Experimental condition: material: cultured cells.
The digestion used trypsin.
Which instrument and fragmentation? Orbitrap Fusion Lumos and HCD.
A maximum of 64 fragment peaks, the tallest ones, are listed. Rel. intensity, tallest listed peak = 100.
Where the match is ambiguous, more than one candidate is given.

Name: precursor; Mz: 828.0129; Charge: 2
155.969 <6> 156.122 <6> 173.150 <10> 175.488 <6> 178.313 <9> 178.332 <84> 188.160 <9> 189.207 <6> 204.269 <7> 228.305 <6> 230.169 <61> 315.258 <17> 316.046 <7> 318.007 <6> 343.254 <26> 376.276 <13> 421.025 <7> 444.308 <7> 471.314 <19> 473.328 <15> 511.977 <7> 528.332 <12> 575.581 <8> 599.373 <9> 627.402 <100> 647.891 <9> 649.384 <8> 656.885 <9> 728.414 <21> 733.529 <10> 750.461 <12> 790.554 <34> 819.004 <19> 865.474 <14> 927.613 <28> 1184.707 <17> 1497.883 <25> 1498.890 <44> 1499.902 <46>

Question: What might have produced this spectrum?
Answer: (+229.16)-LQGAEHGK(+229.16)K(+229.16) (99%)

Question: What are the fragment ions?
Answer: y1 at 376.276; y2 at 733.529; y3 at 790.554; y4 at 927.613; y7 at 1184.707; y8++ at 656.885; b1 at 343.254; b2 at 471.314; b3 at 528.332; b4 at 599.373; b5 at 728.414; b6 at 865.474; y8-H2O++ at 647.891; a1 at 315.258; p-H2O++ at 819.004; whole tag at 230.169